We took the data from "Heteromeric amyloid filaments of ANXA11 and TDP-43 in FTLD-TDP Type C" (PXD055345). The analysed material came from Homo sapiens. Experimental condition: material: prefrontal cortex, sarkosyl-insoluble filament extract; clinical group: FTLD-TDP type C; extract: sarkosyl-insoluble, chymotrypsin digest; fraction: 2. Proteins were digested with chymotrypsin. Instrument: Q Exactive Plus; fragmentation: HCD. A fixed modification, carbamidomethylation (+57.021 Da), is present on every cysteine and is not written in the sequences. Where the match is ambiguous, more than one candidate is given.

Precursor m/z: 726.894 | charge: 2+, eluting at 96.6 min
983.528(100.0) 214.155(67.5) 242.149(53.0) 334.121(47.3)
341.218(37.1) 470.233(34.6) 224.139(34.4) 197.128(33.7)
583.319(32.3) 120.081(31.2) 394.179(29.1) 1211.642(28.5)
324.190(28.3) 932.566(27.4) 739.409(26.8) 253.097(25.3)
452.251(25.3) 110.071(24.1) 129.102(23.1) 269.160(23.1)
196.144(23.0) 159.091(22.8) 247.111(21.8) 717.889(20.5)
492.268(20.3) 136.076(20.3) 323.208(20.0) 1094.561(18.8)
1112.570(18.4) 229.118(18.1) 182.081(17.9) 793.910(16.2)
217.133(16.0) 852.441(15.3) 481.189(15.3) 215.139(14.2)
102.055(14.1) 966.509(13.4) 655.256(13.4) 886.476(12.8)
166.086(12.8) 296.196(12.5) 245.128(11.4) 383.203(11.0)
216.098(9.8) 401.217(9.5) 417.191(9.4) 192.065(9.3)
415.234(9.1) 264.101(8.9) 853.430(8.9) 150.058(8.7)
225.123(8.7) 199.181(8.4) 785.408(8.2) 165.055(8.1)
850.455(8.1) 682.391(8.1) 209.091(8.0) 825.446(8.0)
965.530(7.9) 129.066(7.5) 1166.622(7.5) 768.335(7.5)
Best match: QLVEPFGVISNHL
Assignment confidence: 99%
Also possible: none
Modifications: none | Calculated mass: 1451.7773 Da | Explained intensity: 60% | Cleavages seen: 10 of 12 | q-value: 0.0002 | Protein match: Matrin-3 (MATR3, P43243) | Species: Homo sapiens | Neutral mass: 1451.773 Da
Labelled peaks:
  102.06 Imm-E
  110.07 Imm-H
  120.08 Imm-F
  214.16 a2+
  217.13 int PF-CO
  224.14 b2-H2O+
  225.12 b2-NH3+
  229.12 int VE
  242.15 b2+
  245.13 int PF
  269.16 y2+
  323.21 b3-H2O+
  324.19 b3-NH3+
  341.22 b3+
  383.20 y3+
  401.22 int PFGV
  452.25 b4-H2O+
  470.23 y4+
  492.27 y9++
  583.32 y5+
  682.39 y6+
  717.89 precursor-H2O++
  739.41 y7+
  886.48 y8+
  966.51 y9-NH3+
  983.53 y9+
  1094.56 y10-H2O+
  1112.57 y10+
  1166.62 b11-H2O+
  1211.64 y11+